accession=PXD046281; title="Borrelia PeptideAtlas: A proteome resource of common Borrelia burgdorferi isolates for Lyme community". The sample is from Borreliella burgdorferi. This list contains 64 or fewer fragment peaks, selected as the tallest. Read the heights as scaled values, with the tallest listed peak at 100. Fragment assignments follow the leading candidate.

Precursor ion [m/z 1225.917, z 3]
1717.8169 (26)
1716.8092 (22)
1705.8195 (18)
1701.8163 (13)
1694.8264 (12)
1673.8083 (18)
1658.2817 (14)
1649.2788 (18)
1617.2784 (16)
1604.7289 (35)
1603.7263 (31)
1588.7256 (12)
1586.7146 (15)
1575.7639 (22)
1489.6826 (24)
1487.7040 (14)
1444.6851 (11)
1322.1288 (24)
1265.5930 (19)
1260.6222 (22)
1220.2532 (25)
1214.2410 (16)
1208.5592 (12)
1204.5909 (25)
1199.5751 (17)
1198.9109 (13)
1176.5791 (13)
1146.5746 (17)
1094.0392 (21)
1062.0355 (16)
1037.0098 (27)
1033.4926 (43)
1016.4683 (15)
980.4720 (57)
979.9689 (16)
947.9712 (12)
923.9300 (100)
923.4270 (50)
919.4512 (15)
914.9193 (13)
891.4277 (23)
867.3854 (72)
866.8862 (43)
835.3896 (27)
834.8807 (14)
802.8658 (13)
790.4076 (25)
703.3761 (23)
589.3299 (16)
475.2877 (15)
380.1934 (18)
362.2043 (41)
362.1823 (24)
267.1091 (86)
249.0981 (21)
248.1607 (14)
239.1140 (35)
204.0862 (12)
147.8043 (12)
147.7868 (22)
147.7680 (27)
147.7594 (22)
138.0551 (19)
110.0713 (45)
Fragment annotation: 110.0713 -> immonium H, 239.1140 -> a2, 248.1607 -> y2, 249.0981 -> b2-H2O, 267.1091 -> b2, 362.1823 -> b3-H2O, 362.2043 -> y3, 380.1934 -> b3, 475.2877 -> y4, 589.3299 -> y5, 703.3761 -> y6, 790.4076 -> y7, 802.8658 -> b13++, 867.3854 -> b14++, 914.9193 -> b15-H2O++, 919.4512 -> y8, 923.9300 -> b15++, 980.4720 -> b16++, 1016.4683 -> y9-NH3, 1033.4926 -> y9, 1037.0098 -> b17++, 1094.0392 -> b18++, 1146.5746 -> y10, 1199.5751 -> b20-H2O++, 1204.5909 -> precursor-CH4SO+++, 1208.5592 -> b20++, 1220.2532 -> precursor-NH3+++, 1260.6222 -> y11, 1265.5930 -> b21++, 1322.1288 -> b22++, 1489.6826 -> y13, 1586.7146 -> b13-H2O, 1603.7263 -> y14, 1604.7289 -> b13, 1649.2788 -> b28-NH3++, 1705.8195 -> b29-H2O++, 1716.8092 -> y15, 1717.8169 -> y15 M+1
Possible identities:
1. HELM(+15.99)STN(+0.98)NEDRFLEIILNNDNINESNNLNTK: 0.45
2. HELM(+15.99)STNN(+0.98)EDRFLEIILNNDNINESNNLNTK: 0.40
3. HELM(+15.99)STNNEDRFLEIILN(+0.98)NDNINESNNLNTK: 0.10
Localization is not certain.
Precursor neutral mass: 3674.729 Da